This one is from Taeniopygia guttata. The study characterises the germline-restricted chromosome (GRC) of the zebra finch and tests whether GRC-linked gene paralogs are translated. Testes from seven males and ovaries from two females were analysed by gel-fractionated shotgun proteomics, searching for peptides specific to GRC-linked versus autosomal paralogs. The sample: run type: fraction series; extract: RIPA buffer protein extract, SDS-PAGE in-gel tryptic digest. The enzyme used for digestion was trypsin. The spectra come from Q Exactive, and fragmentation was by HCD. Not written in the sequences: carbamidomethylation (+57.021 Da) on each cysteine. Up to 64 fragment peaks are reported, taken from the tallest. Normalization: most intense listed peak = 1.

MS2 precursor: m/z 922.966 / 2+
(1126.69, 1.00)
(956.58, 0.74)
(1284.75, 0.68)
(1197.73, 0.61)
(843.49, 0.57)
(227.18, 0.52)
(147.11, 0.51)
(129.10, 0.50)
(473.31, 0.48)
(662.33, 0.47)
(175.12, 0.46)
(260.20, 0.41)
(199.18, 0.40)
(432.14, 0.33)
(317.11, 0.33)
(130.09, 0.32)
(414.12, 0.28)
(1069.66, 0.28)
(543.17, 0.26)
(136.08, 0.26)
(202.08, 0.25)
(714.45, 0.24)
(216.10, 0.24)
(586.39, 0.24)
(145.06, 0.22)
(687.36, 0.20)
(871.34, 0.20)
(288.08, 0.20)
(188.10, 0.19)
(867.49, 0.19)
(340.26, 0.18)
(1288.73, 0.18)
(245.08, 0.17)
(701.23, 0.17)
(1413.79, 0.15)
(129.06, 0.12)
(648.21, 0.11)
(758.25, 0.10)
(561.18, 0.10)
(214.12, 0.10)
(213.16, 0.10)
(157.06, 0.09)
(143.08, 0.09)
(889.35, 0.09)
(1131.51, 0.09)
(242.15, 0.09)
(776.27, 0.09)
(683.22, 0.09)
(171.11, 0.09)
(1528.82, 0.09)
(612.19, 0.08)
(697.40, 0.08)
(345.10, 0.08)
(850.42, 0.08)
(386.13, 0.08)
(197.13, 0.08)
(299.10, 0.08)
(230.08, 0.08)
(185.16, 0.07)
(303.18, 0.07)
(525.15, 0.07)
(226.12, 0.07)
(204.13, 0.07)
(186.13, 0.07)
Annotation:
147.11: y1
260.20: y2
473.31: y4
586.39: y5
714.45: y6
843.49: y7
956.58: y8
1069.66: y9
1126.69: y10
1197.73: y11
1284.75: y12
1413.79: y13
1528.82: y14
145.06: b2
202.08: b3
317.11: b4
432.14: b5
561.18: b6
648.21: b7
776.27: b9
889.35: b10
129.10: y1-H2O
130.09: y1-NH3
299.10: b4-H2O
414.12: b5-H2O
543.17: b6-H2O
701.23: b8-H2O
758.25: b9-H2O
871.34: b10-H2O
129.06: int(AG)
171.11: int(GL)
185.16: int(VL-CO)
186.13: int(NV-CO)
199.18: int(LI-CO)
213.16: int(VL)
214.12: int(NV)
216.10: int(SAG)
227.18: int(LI)
230.08: int(GGD)
242.15: int(QI)
245.08: int(DE)
288.08: int(GDD)
345.10: int(GGDD)
Candidate: SGGDDESAGLIEQINVLK (99%)
Modified residues: none | Molecular formula: C77H129N21O31 | Matched intensity: 79% | Protein match: Microtubule-associated protein RP/EB family member 1 (MAPRE1, A0A674HT09) | Protein positions: 210-227 | Measured neutral mass: 1843.917 Da | Order not shown by the fragments: S1-G2, N15-V16